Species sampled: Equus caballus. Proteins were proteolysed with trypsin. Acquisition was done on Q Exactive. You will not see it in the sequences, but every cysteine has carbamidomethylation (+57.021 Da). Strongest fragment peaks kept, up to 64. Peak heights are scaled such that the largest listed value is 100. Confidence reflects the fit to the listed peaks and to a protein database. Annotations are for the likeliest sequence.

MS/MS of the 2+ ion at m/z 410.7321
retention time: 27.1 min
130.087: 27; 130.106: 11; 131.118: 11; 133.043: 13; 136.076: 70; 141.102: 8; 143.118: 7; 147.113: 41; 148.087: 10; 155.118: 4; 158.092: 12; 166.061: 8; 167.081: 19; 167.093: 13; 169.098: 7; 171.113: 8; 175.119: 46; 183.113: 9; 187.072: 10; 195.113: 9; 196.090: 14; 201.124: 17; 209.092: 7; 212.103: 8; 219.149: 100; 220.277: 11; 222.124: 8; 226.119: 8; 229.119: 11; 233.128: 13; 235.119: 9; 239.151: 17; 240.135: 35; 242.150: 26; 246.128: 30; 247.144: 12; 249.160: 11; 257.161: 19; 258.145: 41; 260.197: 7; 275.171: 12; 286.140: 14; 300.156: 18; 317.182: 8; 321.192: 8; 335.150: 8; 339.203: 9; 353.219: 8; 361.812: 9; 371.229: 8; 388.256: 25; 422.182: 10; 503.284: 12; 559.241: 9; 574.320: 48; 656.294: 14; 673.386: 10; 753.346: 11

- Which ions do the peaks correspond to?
  147.113 [y1 +K]; 275.171 [y2 +Q]; 388.256 [y3 +L]; 503.284 [y4 +D]; 574.320 [y5 +A]; 673.386 [y6 +V]; 247.144 [b2 +FV]; 130.087 [y1-NH3]; 257.161 [y2-H2O]; 258.145 [y2-NH3]; 371.229 [y3-NH3]; 219.149 [a2]; 286.140 [VAD internal]; 300.156 [ADL internal]

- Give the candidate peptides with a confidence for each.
  FVADLQK 0.99

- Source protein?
  Phosphomannomutase (PMM2, A0A9L0S2J6), residues 157 to 163.